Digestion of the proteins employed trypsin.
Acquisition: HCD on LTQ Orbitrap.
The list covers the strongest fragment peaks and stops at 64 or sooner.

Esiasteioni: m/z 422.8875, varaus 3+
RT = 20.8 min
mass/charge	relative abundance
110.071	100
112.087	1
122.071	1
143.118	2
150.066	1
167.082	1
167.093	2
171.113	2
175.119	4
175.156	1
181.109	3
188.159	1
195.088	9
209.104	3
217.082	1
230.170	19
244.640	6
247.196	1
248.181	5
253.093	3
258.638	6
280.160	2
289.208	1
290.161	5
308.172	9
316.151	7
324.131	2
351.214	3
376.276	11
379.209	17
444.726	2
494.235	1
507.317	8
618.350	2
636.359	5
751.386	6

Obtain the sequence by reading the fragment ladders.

The 3+ precursor at m/z 422.8875 corresponds to a neutral mass of 1265.641 Da.

The y ladder begins at 19.018 (water plus a proton) and is read from the C-terminus:
y1 376.276: +357.258 = K(+229.16)
y2 507.317: +131.041 = M
y3 636.359: +129.042 = E
y4 751.386: +115.027 = D
From the end of the y ladder to the whole peptide (MH+): 515.26 = an unresolved gap

From the N-terminus, the b series, with one proton (1.007) as its origin:
b2 195.088: +194.081 = a gap that fits G + H (order open)
b3 308.172: +113.084 = L/I
b4 379.209: +71.037 = A

Joining the ladders at b 379.209 and y 751.386: 137.06 = H

Result: (194.081 Da)LAHDEMK[TMT6plex], incomplete where a mass is shown. L = Leu or Ile.

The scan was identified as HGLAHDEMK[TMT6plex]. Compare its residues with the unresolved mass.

HG accounts for the 194.081 gap (calc. 194.080).
Total: 1265.639 Da calculated, 1265.641 Da from the precursor.

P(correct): 99%
Fragment assignments: 376.28 = y(1), 507.32 = y(2), 636.36 = y(3), 751.39 = y(4), 444.73 = y(5)²⁺, 195.09 = b(2), 308.17 = b(3), 379.21 = b(4), 258.64 = b(5)²⁺, 316.15 = b(6)²⁺, 618.35 = y(3)-H2O, 290.16 = b(3)-H2O, 167.09 = a(2), 351.21 = a(4), 143.12 = int(GL-CO), 171.11 = int(GL), 181.11 = int(AH-CO), 209.10 = int(AH), 253.09 = int(HD), 324.13 = int(AHD), 110.07 = immonium H, 230.17 = cleaved tag